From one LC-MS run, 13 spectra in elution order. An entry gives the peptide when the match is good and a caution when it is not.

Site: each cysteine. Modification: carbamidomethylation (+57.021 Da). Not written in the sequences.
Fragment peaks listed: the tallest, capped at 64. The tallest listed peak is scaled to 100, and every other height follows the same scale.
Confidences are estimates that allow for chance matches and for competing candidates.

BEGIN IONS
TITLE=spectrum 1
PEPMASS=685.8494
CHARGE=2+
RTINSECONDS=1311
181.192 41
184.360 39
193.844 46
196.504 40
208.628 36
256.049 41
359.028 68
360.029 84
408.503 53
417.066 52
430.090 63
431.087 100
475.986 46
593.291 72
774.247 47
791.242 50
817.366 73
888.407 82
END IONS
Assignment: GKPTVAAEPESER
Probability correct: 90%
Not ruled out: none close
Mods: none
Source protein: Putative nucleotide binding protein (CTHT_0042510, G0SAJ5)
Matched peaks: 888.407 -> y8 | 817.366 -> y7 | 593.291 -> y11^2

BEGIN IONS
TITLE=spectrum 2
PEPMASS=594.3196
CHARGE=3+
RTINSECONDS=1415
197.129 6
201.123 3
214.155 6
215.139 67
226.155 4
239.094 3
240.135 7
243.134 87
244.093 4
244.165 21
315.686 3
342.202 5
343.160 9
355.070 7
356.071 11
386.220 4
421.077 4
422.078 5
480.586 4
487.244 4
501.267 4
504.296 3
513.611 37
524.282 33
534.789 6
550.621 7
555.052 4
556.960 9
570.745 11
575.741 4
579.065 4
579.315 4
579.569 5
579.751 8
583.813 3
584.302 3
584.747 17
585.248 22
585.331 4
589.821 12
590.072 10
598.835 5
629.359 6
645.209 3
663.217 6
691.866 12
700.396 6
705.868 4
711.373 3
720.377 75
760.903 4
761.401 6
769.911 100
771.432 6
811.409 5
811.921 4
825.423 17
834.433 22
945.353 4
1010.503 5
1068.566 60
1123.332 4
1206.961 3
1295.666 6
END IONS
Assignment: LEVGGEKPAEAAKEQPK
Probability correct: 99%
Not ruled out: none close
Mods: none
Source protein: dihydrolipoyllysine-residue succinyltransferase (CTHT_0048180, G0SAX9)
Matched peaks: 769.911 -> y15^2 | 243.134 -> b2 | 720.377 -> y14^2 | 215.139 -> a2 | 1068.566 -> y10 | 513.611 -> y15^3 | 834.433 -> y16^2 | 244.165 -> y2 | 825.423 -> y16-H2O^2 | 691.866 -> y13^2 | 343.160 -> int EVGG | 700.396 -> y6 | 534.789 -> y10^2 | 761.401 -> y15-NH3^2 | 629.359 -> y5 | 771.432 -> y7 | 598.835 -> y11^2 | 342.202 -> b3 | 480.586 -> y14^3 | 244.093 -> int GGE | 386.220 -> y7^2 | 501.267 -> y4 | 226.155 -> y2-H2O | 760.903 -> y15-H2O^2 | 711.373 -> y14-H2O^2

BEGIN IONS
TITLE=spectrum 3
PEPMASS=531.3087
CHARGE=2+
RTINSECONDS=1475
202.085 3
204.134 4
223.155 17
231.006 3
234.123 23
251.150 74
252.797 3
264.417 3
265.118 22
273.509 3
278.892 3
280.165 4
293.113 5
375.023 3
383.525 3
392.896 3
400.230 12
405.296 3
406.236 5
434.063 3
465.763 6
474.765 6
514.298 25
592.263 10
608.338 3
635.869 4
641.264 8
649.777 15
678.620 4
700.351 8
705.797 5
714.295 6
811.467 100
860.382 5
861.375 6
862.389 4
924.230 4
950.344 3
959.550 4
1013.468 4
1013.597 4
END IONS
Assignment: LHPTVPAAAGK
Probability correct: 90%
Not ruled out: none close
Mods: none
Source protein: Uncharacterized protein (CTHT_0062390, G0SE46)
Matched peaks: 811.467 -> y9 | 251.150 -> b2 | 514.298 -> y6 | 223.155 -> a2 | 474.765 -> y10^2 | 465.763 -> y10-H2O^2 | 406.236 -> y9^2 | 204.134 -> y2

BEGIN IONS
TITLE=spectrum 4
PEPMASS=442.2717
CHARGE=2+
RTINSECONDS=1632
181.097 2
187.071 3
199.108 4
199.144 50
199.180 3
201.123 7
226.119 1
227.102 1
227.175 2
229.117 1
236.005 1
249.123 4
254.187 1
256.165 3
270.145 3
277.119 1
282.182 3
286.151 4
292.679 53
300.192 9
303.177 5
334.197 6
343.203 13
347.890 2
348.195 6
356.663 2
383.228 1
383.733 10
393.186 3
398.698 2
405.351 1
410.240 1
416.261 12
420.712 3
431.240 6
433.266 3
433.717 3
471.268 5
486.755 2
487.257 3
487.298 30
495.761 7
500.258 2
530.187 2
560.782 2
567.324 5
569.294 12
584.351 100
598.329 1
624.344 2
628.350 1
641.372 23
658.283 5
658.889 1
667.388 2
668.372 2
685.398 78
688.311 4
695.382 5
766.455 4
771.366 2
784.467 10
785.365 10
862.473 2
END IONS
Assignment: VVTPAIQR
Probability correct: 99%
Not ruled out: none close
Mods: none
Source protein: Hypercellular protein hypA-like protein (CTHT_0028180, G0S7H7)
Matched peaks: 584.351 -> y5 | 685.398 -> y6 | 292.679 -> y5^2 | 199.144 -> b2 | 487.298 -> y4 | 343.203 -> y6^2 | 416.261 -> y3 | 784.467 -> y7 | 383.733 -> y7-H2O^2 | 300.192 -> b3 | 201.123 -> int VT | 334.197 -> y6-H2O^2 | 303.177 -> y2 | 567.324 -> y5-NH3 | 766.455 -> y7-H2O | 286.151 -> y2-NH3 | 199.108 -> int TP | 433.266 -> parent-H2O^2 | 270.145 -> int TPA | 282.182 -> b3-H2O | 668.372 -> y6-NH3 | 667.388 -> y6-H2O | 181.097 -> int TP-H2O | 383.228 -> int TPAI | 410.240 -> int PAIQ

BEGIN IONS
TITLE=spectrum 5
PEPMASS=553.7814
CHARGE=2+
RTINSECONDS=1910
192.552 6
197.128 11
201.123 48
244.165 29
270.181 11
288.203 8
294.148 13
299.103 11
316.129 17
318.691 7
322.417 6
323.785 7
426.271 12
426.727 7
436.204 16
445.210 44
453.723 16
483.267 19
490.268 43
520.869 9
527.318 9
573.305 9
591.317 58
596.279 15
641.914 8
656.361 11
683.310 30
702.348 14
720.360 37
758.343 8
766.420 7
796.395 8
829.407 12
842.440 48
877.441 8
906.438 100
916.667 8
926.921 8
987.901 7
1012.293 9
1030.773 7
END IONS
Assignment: TVWETPVM(ox)K
Probability correct: 99%
Not ruled out: none close
Mods: oxidation on M8
Source protein: Mitochondrial import inner membrane translocase subunit TIM44 (CTHT_0056450, G0SC98)
Matched peaks: 906.438 -> y7 | 591.317 -> y5 | 201.123 -> b2 | 842.440 -> y7-CH4SO | 445.210 -> y7-NH3^2 | 490.268 -> y4 | 720.360 -> y6 | 316.129 -> int WE | 453.723 -> y7^2 | 702.348 -> y6-H2O | 294.148 -> y2 | 426.271 -> y4-CH4SO | 197.128 -> int PV | 656.361 -> y6-CH4SO | 573.305 -> y5-H2O | 527.318 -> y5-CH4SO

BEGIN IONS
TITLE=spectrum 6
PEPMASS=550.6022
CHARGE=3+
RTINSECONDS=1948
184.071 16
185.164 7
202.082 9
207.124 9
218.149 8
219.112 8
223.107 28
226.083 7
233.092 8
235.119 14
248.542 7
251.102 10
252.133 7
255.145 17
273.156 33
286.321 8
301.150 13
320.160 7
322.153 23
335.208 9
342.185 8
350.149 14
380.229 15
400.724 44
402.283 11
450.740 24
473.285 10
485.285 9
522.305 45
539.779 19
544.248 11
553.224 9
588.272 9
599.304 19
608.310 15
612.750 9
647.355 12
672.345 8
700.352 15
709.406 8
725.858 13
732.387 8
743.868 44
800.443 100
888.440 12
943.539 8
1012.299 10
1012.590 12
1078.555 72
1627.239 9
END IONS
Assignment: YSSPHPGSESVSFLR
Probability correct: 90%
Not ruled out: none close
Mods: none
Source protein: DUF676 domain-containing protein (CTHT_0042740, G0SAL8)
Matched peaks: 1078.555 -> y10 | 522.305 -> y4 | 743.868 -> y14^2 | 223.107 -> a2 | 322.153 -> int SPH | 599.304 -> y11-H2O^2 | 539.779 -> y10^2 | 608.310 -> y11^2 | 700.352 -> y13^2 | 251.102 -> b2 | 233.092 -> b2-H2O

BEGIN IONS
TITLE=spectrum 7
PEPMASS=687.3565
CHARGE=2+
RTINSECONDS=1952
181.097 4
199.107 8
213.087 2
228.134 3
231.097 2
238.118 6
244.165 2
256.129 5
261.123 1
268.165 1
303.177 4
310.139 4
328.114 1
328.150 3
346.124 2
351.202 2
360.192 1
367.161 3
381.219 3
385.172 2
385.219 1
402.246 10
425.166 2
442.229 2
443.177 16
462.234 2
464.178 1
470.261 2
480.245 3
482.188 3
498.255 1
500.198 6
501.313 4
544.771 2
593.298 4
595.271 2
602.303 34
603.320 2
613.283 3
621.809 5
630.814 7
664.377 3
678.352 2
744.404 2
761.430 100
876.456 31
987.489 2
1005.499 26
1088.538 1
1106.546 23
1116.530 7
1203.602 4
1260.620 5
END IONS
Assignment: LGPTEDPYVVQR
Probability correct: 99%
Not ruled out: none close
Mods: none
Source protein: PH domain-containing protein (CTHT_0043960, G0S8Z2)
Matched peaks: 761.430 -> y6 | 602.303 -> y10^2 | 876.456 -> y7 | 1005.499 -> y8 | 1106.546 -> y9 | 443.177 -> int PTED | 402.246 -> y3 | 199.107 -> int PT | 630.814 -> y11^2 | 238.118 -> int GPT-H2O | 1260.620 -> y11 | 256.129 -> int GPT | 621.809 -> y11-H2O^2 | 303.177 -> y2 | 1203.602 -> y10 | 501.313 -> y4 | 593.298 -> y10-H2O^2 | 181.097 -> int PT-H2O | 310.139 -> int PTE-H2O | 328.150 -> int PTE | 664.377 -> y5 | 613.283 -> b6 | 381.219 -> y6^2 | 480.245 -> b5-H2O | 228.134 -> int VQ | 544.771 -> y9-H2O^2 | 351.202 -> b4-H2O | 678.352 -> parent-H2O^2 | 385.172 -> int GPTE | 987.489 -> y8-H2O | 595.271 -> b6-H2O | 346.124 -> int TED | 470.261 -> a5 | 213.087 -> int DP | 231.097 -> int TE | 744.404 -> y6-NH3 | 360.192 -> int PYV | 498.255 -> b5 | 328.114 -> int TED-H2O | 1088.538 -> y9-H2O | 268.165 -> b3 | 385.219 -> y3-NH3 | 261.123 -> int PY

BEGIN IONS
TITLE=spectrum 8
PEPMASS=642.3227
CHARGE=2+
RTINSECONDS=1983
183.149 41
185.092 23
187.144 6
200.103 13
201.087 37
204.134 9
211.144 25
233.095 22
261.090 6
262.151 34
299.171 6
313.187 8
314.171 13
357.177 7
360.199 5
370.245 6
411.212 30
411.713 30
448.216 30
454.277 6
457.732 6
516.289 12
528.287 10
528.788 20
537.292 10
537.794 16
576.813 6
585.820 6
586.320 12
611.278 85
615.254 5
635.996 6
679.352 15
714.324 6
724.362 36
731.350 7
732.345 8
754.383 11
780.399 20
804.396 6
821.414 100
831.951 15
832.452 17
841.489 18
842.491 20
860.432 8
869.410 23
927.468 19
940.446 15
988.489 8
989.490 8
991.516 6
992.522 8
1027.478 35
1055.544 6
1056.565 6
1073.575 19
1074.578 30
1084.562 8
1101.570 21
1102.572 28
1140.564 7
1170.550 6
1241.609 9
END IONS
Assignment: IDQFTYGVANR
Probability correct: 90%
Not ruled out: none close
Mods: none
Source protein: Glutamine synthetase (CTHT_0003770, G0RZQ2)
Matched peaks: 780.399 -> y7 | 927.468 -> y8 | 679.352 -> y6 | 516.289 -> y5 | 357.177 -> b3 | 1170.550 -> y10 | 360.199 -> y3
Apparently also in the isolation window: EMTDRVKAGLPLYGESR (3+), giving 261.090 -> b2 | 262.151 -> y2 | 448.216 -> y4 | 611.278 -> y5 | 724.362 -> y6 | 821.414 -> y7 | 860.432 -> b7 | 988.489 -> b9 | 991.516 -> y9 | 1101.570 -> b10

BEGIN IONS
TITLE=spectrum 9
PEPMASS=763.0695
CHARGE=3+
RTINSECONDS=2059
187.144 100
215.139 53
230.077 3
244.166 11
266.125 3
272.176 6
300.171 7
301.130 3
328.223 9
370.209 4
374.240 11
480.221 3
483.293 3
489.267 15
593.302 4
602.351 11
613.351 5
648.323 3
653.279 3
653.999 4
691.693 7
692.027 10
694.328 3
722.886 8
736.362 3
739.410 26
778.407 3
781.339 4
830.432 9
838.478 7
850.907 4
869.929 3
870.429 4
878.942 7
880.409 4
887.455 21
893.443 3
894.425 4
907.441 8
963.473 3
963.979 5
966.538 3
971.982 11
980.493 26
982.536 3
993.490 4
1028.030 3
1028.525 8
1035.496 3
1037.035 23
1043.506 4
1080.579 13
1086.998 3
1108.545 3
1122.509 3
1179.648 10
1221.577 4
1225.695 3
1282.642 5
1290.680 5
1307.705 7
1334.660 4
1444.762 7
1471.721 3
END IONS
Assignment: TIIWNSQHQVNQVHIDNLK
Probability correct: 99%
Not ruled out: none close
Mods: none
Source protein: AMP-dependent synthetase/ligase domain-containing protein (CTHT_0030170, G0S3P9)
Matched peaks: 187.144 -> a2 | 215.139 -> b2 | 980.493 -> b8 | 739.410 -> y6 | 1037.035 -> y17^2 | 887.455 -> y15^2 | 489.267 -> y4 | 1080.579 -> y9 | 602.351 -> y5 | 374.240 -> y3 | 971.982 -> y16-NH3^2 | 692.027 -> y17^3 M+1 | 1179.648 -> y10 | 328.223 -> b3 | 830.432 -> y14^2 | 722.886 -> y12^2 | 1028.525 -> y17-NH3^2 | 878.942 -> y15-NH3^2 | 1307.705 -> y11 | 691.693 -> y17^3 | 300.171 -> int IW | 838.478 -> y7 | 1444.762 -> y12 | 272.176 -> int IW-CO | 1290.680 -> y11-NH3 | 653.999 -> y16^3 | 370.209 -> y6^2 | 301.130 -> int WN | 778.407 -> y13-NH3^2 | 230.077 -> int DN | 266.125 -> int QH | 966.538 -> y8 | 480.221 -> int HIDN | 963.473 -> b8-NH3 | 1028.030 -> y17-H2O^2 | 1108.545 -> b9

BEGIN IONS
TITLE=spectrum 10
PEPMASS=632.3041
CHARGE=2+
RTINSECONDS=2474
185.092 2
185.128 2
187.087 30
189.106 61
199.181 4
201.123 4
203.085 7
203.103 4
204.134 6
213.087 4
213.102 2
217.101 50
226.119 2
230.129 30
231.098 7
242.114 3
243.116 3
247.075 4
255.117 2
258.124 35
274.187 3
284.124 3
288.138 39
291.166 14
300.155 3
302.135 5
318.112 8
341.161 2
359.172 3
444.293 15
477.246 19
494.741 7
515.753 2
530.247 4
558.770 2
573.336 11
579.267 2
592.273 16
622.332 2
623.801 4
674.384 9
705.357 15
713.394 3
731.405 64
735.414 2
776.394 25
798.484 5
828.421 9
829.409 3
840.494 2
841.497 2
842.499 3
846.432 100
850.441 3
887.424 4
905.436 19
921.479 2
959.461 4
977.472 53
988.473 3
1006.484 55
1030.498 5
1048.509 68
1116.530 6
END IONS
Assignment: AWTEALDWSGK
Probability correct: 99%
Not ruled out: none close
Mods: none
Source protein: Carboxypeptidase (CTHT_0026440, G0S6J5)
Matched peaks: 1006.484 -> y9 | 258.124 -> b2 | 230.129 -> a2 | 776.394 -> y7 | 477.246 -> y4 | 905.436 -> y8 | 592.273 -> y5 | 705.357 -> y6 | 291.166 -> y3 | 494.741 -> y9-H2O^2 | 204.134 -> y2 | 302.135 -> int TEA | 887.424 -> y8-H2O | 359.172 -> b3 | 284.124 -> int TEA-H2O | 300.155 -> int ALD | 988.473 -> y9-H2O | 341.161 -> b3-H2O
Apparently also in the isolation window: DLNADLTAFQR (2+), giving 622.332 -> y5 | 735.414 -> y6 | 850.441 -> y7 | 921.479 -> y8

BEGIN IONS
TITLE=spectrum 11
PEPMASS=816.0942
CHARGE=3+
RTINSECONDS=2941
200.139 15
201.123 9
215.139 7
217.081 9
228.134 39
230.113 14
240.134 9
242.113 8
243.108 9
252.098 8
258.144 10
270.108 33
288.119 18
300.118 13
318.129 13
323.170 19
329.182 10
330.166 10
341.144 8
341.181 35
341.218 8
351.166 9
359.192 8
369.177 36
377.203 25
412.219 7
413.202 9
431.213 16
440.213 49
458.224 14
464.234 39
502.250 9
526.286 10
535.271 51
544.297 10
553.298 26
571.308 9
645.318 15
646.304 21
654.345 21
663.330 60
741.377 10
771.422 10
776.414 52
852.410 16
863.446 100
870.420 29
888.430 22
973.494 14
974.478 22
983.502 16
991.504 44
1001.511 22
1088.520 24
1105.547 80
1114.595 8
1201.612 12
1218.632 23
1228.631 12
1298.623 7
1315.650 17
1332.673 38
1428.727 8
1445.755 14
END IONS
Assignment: EGTVALTSEILNLNQSIQASTEK
Probability correct: 99%
Not ruled out: none close
Mods: none
Source protein: Exocyst complex component SEC15 (CTHT_0022530, G0S4E5)
Matched peaks: 863.446 -> y8 | 1105.547 -> y10 | 663.330 -> y6 | 776.414 -> y7 | 535.271 -> y5 | 440.213 -> b5-H2O | 991.504 -> y9 | 228.134 -> int LN | 464.234 -> y4 | 1332.673 -> y12 | 369.177 -> b4-H2O | 270.108 -> b3-H2O | 870.420 -> b9-H2O | 553.298 -> b6-H2O | 377.203 -> y3 | 1088.520 -> y10-NH3 | 1218.632 -> y11 | 1001.511 -> b10 | 888.430 -> b9 | 974.478 -> y9-NH3 | 654.345 -> b7-H2O | 646.304 -> y6-NH3 | 288.119 -> b3 | 1315.650 -> y12-NH3 | 431.213 -> int LTSE | 983.502 -> b10-H2O | 645.318 -> y6-H2O | 200.139 -> int LN-CO | 1445.755 -> y13 | 458.224 -> b5 | 973.494 -> y9-H2O | 300.118 -> int TSE-H2O | 318.129 -> int TSE | 1201.612 -> y11-NH3 | 1228.631 -> b12 | 329.182 -> int QSI | 258.144 -> y2-H2O | 741.377 -> b8-H2O | 330.166 -> int SEI | 217.081 -> int SE | 571.308 -> b6 | 243.108 -> int NQ | 201.123 -> int TV | 1114.595 -> b11 | 359.192 -> y3-H2O | 341.218 -> int ILN | 1428.727 -> y13-NH3 | 215.139 -> int LT

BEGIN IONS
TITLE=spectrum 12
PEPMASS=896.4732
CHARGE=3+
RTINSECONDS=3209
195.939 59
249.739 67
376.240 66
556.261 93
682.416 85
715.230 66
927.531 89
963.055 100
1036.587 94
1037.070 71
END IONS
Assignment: NLNNCFAYDLVPAPSVLAAALRAAR
Probability correct: 60%
Not ruled out: none close
Matched peaks: 963.055 -> y19^2 | 1036.587 -> y20^2 | 927.531 -> y18^2 | 682.416 -> y14^2

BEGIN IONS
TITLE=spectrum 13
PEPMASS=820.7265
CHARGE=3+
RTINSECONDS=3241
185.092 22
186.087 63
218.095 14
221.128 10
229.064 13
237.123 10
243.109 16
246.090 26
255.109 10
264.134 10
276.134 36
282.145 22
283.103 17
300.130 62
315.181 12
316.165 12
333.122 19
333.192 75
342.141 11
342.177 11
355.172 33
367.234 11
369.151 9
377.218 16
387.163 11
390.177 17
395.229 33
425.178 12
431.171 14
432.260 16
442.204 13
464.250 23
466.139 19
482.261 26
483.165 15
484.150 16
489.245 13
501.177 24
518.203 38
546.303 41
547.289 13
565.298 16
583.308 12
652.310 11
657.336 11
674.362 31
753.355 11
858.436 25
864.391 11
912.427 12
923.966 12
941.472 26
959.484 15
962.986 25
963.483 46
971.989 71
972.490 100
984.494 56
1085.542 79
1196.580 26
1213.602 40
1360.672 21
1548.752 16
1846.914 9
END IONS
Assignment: GQNMSPPSLSTFQTYFQNVWK
Probability correct: 99%
Not ruled out: none close
Mods: none
Source protein: ATP synthase-like protein (CTHT_0058350, G0SCT4)
Matched peaks: 972.490 -> y16^2 M+1 | 1085.542 -> y8 | 333.192 -> y2 | 971.989 -> y16^2 | 186.087 -> b2 | 300.130 -> b3 | 984.494 -> y7 | 963.483 -> y16-NH3^2 | 546.303 -> y4 | 1213.602 -> y9 | 518.203 -> b5 | 276.134 -> int FQ | 395.229 -> int PPSL | 674.362 -> y5 | 246.090 -> int NM | 1196.580 -> y9-NH3 | 482.261 -> int PPSLS | 962.986 -> y16-H2O^2 | 501.177 -> b5-NH3 | 185.092 -> int SP | 282.145 -> int SPP | 1360.672 -> y10 | 333.122 -> int NMS | 283.103 -> b3-NH3 | 390.177 -> int FQN | 432.260 -> y3 | 243.109 -> int QN | 1548.752 -> y12 | 431.171 -> b4 | 218.095 -> int NM-CO | 489.245 -> int FQNV | 912.427 -> b9 | 316.165 -> y2-NH3 | 583.308 -> int PPSLST | 315.181 -> y2-H2O | 657.336 -> y5-NH3 | 342.177 -> int QNV | 264.134 -> int SPP-H2O

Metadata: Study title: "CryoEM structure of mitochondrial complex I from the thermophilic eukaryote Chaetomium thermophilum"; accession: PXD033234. The sample was prepared from Thermochaetoides thermophila. The sample: material: purified mitochondrial complex I. The peptides come from proteins digested with trypsin. Fragment spectra were generated by HCD and measured on Orbitrap Fusion Lumos.